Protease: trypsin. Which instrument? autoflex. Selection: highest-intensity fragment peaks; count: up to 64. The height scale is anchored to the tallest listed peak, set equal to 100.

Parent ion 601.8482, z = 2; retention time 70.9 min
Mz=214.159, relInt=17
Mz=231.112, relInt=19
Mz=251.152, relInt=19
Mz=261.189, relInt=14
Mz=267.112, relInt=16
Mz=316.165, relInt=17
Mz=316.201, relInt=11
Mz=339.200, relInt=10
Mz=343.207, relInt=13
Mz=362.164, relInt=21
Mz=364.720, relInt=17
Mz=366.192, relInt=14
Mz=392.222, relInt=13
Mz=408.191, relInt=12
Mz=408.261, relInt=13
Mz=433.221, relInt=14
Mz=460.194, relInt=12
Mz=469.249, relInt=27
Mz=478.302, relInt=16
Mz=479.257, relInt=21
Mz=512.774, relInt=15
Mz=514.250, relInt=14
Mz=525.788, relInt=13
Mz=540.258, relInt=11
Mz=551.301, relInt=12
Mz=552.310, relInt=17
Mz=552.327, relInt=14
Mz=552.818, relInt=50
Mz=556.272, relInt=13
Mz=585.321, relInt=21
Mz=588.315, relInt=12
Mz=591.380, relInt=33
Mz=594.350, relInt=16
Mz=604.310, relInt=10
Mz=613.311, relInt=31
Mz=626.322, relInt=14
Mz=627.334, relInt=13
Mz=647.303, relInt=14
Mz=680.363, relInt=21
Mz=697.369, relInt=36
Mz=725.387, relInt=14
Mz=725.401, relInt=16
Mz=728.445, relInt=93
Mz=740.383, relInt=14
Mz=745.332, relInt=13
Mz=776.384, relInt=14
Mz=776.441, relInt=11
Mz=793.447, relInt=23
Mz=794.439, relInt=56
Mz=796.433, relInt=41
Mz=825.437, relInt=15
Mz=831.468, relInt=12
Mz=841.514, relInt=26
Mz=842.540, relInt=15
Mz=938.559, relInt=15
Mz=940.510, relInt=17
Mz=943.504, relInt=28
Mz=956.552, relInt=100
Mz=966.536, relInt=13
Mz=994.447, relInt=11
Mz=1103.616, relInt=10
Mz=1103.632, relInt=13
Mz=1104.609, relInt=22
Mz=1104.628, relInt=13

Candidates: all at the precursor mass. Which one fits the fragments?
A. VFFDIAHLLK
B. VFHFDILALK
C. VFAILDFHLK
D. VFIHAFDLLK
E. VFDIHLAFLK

Result: E, VFDIHLAFLK.

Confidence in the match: 99%
Ion assignments:
mz,ion
362.164,b3
364.720,y6 2+
478.302,y4
479.257,int DIHL
552.310,y9 2+
591.380,y5
725.401,b6
728.445,y6
796.433,b7
841.514,y7
938.559,y8-H2O
943.504,b8
956.552,y8
1103.632,y9
1104.628,y9 13C